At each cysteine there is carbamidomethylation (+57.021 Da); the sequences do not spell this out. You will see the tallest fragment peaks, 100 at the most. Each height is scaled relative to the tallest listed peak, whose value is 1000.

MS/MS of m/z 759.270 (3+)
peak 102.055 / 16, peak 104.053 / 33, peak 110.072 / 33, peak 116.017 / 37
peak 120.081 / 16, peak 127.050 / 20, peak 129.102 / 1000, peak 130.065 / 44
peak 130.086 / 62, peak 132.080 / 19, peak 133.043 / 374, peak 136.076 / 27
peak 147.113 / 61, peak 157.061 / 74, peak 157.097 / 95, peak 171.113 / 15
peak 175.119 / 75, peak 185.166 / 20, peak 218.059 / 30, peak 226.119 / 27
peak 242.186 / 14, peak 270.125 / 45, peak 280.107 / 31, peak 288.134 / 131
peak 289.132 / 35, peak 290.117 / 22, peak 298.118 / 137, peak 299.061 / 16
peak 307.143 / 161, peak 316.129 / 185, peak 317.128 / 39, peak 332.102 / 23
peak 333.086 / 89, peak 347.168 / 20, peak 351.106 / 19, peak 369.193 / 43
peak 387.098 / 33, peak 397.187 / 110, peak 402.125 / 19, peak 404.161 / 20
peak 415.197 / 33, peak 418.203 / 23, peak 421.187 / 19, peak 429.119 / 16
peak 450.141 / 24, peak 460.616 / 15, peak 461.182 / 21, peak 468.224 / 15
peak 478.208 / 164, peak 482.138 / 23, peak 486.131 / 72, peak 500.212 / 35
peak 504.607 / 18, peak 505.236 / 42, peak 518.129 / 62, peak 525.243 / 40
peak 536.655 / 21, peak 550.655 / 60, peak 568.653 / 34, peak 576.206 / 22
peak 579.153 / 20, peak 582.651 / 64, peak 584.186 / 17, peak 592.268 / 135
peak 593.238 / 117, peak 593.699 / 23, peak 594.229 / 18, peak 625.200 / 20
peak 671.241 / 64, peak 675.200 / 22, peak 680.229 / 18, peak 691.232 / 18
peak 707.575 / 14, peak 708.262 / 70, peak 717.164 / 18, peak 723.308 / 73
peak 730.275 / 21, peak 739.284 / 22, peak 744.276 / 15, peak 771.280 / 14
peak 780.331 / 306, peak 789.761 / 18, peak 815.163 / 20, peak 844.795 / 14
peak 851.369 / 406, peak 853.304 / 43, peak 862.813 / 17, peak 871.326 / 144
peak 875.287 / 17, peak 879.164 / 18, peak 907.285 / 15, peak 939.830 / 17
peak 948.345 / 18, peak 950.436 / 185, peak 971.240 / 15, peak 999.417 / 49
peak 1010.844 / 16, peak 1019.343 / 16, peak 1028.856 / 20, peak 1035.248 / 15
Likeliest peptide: GVCGDMDM(ox)DEIKYDDGNCK with a calcium ion in place of two protons (+37.947 Da) (unlocalised)
ID confidence: tentative, 55%
Close rivals: GVCGDM(ox)DMDEIKYDDGNCK, carrying a calcium ion in place of two protons (+37.947 Da) at an undetermined site (doubtful, 30%)
Matched peaks (best match): 102.055 = immonium E, 104.053 = immonium M, 129.102 = a2, 130.086 = y1-NH3, 133.043 = immonium C(cam), 136.076 = immonium Y, 147.113 = y1, 157.097 = b2, 289.132 = a3, 290.117 = y2-NH3, 307.143 = y2, 317.128 = b3, 332.102 = int(GNC), 402.125 = int(DDGN), 404.161 = y3-NH3, 421.187 = y3, 461.182 = y4-NH3, 478.208 = y4, 500.212 = y8^2+, 576.206 = y5-NH3, 593.238 = y5, 691.232 = y6-NH3, 708.262 = y6, 871.326 = y7, 999.417 = y8, 1035.248 = b9

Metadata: Taxon: Arabidopsis thaliana. Sample details: genotype: FER-GFP transgenic; treatment: FER-GFP pull-down. Enzyme used for proteolysis: trypsin. Instrument: Q Exactive Plus (fragmentation by HCD).